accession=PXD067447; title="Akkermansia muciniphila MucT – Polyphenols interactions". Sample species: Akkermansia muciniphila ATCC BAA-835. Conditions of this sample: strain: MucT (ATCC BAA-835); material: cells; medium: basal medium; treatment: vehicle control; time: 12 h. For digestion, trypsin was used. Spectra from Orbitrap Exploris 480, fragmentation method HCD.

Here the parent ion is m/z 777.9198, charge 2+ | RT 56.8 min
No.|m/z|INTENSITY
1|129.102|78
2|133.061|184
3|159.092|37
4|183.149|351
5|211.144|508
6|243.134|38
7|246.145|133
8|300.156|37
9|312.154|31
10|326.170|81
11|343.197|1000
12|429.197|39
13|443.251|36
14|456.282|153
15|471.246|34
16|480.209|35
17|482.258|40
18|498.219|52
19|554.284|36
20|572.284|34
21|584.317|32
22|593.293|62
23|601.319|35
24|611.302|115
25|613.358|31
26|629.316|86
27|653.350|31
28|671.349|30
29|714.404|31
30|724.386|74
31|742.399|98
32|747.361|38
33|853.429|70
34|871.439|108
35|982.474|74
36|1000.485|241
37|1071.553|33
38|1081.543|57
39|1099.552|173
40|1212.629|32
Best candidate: EGIESLLEEVLPLN
Assignment confidence: 0.99
Modifications: none | Matched intensity: 88% | Bond coverage: 10 of 13 | Source protein: Tetratricopeptide repeat protein (Amuc_0965, B2UQR2) | Residues the ladder does not order: E1-I3, S5-L6
Identified fragments: y1 (133.061) | y2 (246.145) | y3 (343.197) | y4 (456.282) | b3 (300.156) | b4 (429.197) | b6 (629.316) | b7 (742.399) | b8 (871.439) | b9 (1000.485) | b10 (1099.552) | b11 (1212.629) | y3-NH3 (326.170) | b5-H2O (498.219) | b6-H2O (611.302) | b7-H2O (724.386) | b8-H2O (853.429) | b9-H2O (982.474) | b10-H2O (1081.543) | a6 (601.319) | a7 (714.404) | a10 (1071.553) | int(LP-CO) (183.149) | int(LP) (211.144) | int(IE) (243.134) | int(IESL) (443.251) | int(LEEV) (471.246)